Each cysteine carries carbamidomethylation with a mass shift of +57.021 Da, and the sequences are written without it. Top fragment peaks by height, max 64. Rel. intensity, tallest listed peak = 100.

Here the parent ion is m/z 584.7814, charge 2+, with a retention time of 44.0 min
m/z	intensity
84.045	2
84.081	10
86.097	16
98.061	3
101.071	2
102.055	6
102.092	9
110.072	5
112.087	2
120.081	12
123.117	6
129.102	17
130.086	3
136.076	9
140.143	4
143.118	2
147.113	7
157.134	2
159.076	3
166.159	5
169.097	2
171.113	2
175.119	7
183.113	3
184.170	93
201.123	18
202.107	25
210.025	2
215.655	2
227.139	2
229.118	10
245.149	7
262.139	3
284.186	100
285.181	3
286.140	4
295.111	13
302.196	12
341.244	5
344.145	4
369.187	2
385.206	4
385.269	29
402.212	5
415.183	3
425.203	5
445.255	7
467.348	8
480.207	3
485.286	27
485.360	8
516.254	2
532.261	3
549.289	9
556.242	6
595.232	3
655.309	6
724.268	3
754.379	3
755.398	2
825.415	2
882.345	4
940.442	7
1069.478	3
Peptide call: VEDAVVMYDK
ID confidence: confident, 99%
Molecular formula: C51H81N11O18S
Precursor error: +0.1 ppm
Share of listed intensity explained: 21%
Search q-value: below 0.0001
Protein: RNA-binding protein, putative (Esi_0208_0011, D7FQT7)
Position in protein: 201-210
Measured neutral mass: 1167.548 Da
Matched peaks:
| m/z | ion |
|---|---|
| 84.045 | imm. E-H2O |
| 84.081 | imm. K-NH3 |
| 102.055 | imm. E |
| 129.102 | y1-H2O |
| 130.086 | y1-NH3 |
| 136.076 | imm. Y |
| 147.113 | y1 |
| 201.123 | a2 |
| 229.118 | b2 |
| 262.139 | y2 |
| 344.145 | b3 |
| 415.183 | b4 |
| 425.203 | y3 |
| 556.242 | y4 |
| 655.309 | y5 |
| 754.379 | y6 |
| 825.415 | y7 |
| 940.442 | y8 |
| 1069.478 | y9 |

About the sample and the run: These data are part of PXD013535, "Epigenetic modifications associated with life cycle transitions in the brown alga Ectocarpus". The sample comes from Ectocarpus siliculosus. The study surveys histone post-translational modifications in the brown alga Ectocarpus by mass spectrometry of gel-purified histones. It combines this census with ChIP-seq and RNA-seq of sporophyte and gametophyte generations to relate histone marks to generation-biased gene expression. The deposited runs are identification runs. Sample details: strain: Ec32; material: histones from isolated nuclei; extract: acid-extracted histones, SDS-PAGE gel band, protease digest. The protein sample was treated with trypsin for digestion. Recorded with HCD fragmentation (instrument: Q Exactive HF-X).